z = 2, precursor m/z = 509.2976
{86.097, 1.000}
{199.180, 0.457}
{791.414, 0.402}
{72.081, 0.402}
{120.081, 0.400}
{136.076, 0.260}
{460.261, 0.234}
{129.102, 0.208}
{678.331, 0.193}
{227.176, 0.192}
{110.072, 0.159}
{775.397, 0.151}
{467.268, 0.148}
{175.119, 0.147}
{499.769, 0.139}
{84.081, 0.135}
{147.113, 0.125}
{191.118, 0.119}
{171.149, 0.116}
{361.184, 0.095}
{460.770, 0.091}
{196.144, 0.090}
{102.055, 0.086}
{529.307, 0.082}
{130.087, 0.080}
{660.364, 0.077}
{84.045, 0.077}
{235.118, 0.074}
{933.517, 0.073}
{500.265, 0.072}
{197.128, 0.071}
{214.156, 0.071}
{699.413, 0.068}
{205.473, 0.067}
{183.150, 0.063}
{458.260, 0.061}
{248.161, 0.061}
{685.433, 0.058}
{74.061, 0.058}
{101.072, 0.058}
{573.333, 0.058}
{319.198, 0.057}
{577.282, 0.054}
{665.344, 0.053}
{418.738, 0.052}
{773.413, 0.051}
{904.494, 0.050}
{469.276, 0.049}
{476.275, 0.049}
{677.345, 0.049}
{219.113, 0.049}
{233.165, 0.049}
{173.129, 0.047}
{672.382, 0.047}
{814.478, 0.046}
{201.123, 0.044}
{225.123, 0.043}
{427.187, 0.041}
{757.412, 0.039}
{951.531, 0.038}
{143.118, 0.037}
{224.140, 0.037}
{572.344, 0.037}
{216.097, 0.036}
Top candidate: LIITEETAK - very strong, 99%
Elemental formula: C45H80N10O16; Calculated mass: 1016.5754 Da; Matched intensity: 42%; Protein match: Phenylalanine--tRNA ligase beta subunit (FARSB, Q9NSD9); Protein positions: 108-116; Measured neutral mass: 1016.581 Da; Residues whose order the peaks leave open: T7-A8
Annotated peaks:
  74.06 imm(T)
  84.05 imm(E-H2O)
  84.08 imm(K-NH3)
  86.10 imm(L/I)
  102.06 imm(E)
  129.10 y1-H2O
  130.09 y1-NH3
  147.11 y1
  199.18 a2
  201.12 y2-NH3
  227.18 b2
  319.20 y3
  577.28 y5
  678.33 y6
  791.41 y7
  904.49 y8

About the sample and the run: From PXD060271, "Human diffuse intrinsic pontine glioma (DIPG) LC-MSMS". In terms of species, the sample is from Homo sapiens. Peptides were produced with trypsin as the protease. Fragmentation by HCD; spectra measured on Q Exactive HF.